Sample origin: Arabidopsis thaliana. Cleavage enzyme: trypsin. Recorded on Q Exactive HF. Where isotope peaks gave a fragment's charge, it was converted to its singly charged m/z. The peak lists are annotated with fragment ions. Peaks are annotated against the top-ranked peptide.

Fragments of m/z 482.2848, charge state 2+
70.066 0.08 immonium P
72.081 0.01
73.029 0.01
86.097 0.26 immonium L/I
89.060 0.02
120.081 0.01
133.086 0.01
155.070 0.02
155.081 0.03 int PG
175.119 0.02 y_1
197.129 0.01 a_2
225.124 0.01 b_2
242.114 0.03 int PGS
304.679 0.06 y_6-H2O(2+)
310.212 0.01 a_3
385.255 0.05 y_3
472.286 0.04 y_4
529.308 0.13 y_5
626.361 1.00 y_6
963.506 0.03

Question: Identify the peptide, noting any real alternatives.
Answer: {"[-17.0265]-QLIPGSPLR": 0.99}

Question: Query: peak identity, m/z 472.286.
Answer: The identity of the m/z 472.286 peak is y_4: the last 4 residues (SPLR), charge 1+.

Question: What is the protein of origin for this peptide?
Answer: Protein transport protein SEC16A homolog (MAG5, Q9FGK9), residues 754 to 762; it is shared, with other genes numbering 4.